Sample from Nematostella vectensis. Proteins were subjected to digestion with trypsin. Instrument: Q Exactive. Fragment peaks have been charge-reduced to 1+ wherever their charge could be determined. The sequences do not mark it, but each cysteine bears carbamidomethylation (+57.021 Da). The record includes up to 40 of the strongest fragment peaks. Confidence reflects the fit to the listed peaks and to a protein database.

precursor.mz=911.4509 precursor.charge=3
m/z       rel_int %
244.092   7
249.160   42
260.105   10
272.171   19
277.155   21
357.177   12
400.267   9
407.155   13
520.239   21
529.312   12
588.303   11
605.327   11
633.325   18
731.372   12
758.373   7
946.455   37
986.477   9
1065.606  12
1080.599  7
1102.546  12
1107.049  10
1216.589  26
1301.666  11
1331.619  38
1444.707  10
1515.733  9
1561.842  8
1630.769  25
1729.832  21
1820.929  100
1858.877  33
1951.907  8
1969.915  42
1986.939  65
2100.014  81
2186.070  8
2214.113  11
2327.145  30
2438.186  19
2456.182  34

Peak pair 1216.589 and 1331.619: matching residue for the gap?
The spacing of 115.030 matches aspartate (D), whose residue mass is 115.027.

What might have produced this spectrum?
IYENLIQEVDAIDNGVSQSDEKPR (confidence 0.99)

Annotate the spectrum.
internal-EN 244.092
a2 249.160
y2 272.171
b2 277.155
y6-H2O++ 357.177
y3 400.267
internal-YEN 407.155
b4 520.239
y4 529.312
a5 605.327
b5 633.325
y6 731.372
y14++ 758.373
y8 946.455
b8-NH3 986.477
y10 1102.546
y20++ 1107.049
y11 1216.589
y12 1331.619
y13 1444.707
y14 1515.733
y16 1729.832
y17 1858.877
y18-NH3 1969.915
y18 1986.939
y19 2100.014
y21 2327.145
y22-H2O 2438.186
y22 2456.182